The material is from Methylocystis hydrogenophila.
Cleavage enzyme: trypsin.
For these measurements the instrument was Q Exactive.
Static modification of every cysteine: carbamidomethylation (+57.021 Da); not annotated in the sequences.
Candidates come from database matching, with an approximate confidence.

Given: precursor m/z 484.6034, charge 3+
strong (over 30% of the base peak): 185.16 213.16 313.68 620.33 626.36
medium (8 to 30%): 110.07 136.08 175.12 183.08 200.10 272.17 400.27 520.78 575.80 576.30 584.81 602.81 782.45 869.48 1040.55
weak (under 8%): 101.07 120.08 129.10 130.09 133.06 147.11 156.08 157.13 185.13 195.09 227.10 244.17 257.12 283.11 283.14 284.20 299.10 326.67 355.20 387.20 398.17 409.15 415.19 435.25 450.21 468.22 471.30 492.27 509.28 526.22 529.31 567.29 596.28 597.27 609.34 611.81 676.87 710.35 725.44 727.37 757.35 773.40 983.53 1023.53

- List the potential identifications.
  VLAQGNSAVPDKPR, probability 99%

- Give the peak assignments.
  101.07 immonium Q; 157.13 internal LA-CO; 175.12 y(1); 185.13 internal LA; 185.16 a(2); 200.10 internal AQ; 213.16 b(2); 257.12 internal AQG; 272.17 y(2); 284.20 b(3); 355.20 internal SAVP; 400.27 y(3); 435.25 y(8)(2+); 492.27 y(9)(2+); 520.78 y(10)(2+); 575.80 y(11)-H2O(2+); 576.30 y(11)-NH3(2+); 584.81 y(11)(2+); 611.81 y(12)-NH3(2+); 620.33 y(12)(2+); 676.87 y(13)(2+); 782.45 y(7); 869.48 y(8); 983.53 y(9); 1023.53 y(10)-NH3; 1040.55 y(10)

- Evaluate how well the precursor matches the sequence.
  The error is -0.6 ppm, given a calculated m/z of 484.6037.